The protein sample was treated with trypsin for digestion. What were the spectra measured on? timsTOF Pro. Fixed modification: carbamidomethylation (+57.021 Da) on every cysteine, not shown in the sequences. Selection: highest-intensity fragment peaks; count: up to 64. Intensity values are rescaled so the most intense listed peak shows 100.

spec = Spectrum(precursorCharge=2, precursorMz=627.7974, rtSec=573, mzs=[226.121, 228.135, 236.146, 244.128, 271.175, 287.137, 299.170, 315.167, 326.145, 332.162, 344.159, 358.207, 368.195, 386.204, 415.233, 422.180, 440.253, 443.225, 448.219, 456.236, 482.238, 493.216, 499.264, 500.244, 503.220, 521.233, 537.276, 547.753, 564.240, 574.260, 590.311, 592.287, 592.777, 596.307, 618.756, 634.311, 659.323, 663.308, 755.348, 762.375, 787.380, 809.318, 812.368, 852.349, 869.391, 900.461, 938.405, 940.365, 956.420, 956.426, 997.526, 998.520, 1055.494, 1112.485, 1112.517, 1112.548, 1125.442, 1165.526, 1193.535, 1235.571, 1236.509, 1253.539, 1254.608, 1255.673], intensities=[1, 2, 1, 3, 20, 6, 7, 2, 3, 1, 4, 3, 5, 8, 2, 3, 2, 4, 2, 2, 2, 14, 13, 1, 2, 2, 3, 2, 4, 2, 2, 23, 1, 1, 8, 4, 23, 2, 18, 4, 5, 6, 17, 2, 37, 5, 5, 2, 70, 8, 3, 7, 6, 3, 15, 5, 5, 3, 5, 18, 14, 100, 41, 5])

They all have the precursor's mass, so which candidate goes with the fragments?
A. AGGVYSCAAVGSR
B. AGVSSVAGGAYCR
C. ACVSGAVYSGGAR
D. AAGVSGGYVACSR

(D)

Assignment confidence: firm, 99%
Labelled peaks: {"422.18": "y3", "493.22": "y4", "592.29": "y5", "755.35": "y6", "812.37": "y7", "869.39": "y8", "956.43": "y9", "1055.49": "y10", "1112.52": "y11", "299.17": "b4", "386.20": "b5", "443.23": "b6", "500.24": "b7", "663.31": "b8", "762.38": "b9", "938.41": "y9-H2O", "547.75": "y11-H2O 2+", "1165.53": "y12-H2O", "368.20": "b5-H2O", "482.24": "b7-H2O", "271.18": "a4", "358.21": "a5", "228.14": "int AGV", "244.13": "int GVS", "315.17": "int AGVS"}